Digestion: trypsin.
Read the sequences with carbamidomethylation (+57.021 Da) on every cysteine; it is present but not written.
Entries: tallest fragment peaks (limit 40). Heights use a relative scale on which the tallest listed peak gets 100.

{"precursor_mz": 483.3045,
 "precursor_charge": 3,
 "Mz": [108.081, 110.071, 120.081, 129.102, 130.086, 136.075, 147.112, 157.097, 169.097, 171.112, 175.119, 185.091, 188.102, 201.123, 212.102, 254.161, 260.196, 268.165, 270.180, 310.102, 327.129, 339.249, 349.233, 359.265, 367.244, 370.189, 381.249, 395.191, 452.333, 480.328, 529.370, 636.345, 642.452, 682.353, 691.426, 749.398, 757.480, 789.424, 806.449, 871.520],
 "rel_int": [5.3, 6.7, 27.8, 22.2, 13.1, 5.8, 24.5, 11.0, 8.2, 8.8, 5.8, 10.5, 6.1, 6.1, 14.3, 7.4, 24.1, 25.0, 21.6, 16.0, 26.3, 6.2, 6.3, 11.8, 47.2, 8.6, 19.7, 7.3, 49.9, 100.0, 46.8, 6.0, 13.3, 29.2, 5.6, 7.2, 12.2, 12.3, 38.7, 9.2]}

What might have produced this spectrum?
RPLLPNDLGLVLK (99%)

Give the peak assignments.
147.112 -> y1 | 260.196 -> y2 | 359.265 -> y3 | 529.370 -> y5 | 642.452 -> y6 | 757.480 -> y7 | 871.520 -> y8 | 254.161 -> b2 | 367.244 -> b3 | 480.328 -> b4 | 691.426 -> b6 | 806.449 -> b7 | 129.102 -> y1-H2O | 130.086 -> y1-NH3 | 349.233 -> b3-H2O | 175.119 -> b3-H2O^2 | 789.424 -> b7-NH3 | 339.249 -> a3 | 452.333 -> a4 | 171.112 -> internal LG | 212.102 -> internal PN | 270.180 -> internal GLV | 327.129 -> internal PND

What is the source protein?
Uncharacterized protein (5579514, A0A6I8TGL8, Aedes aegypti), residues 112 to 124; number of other genes with the same peptide: 1.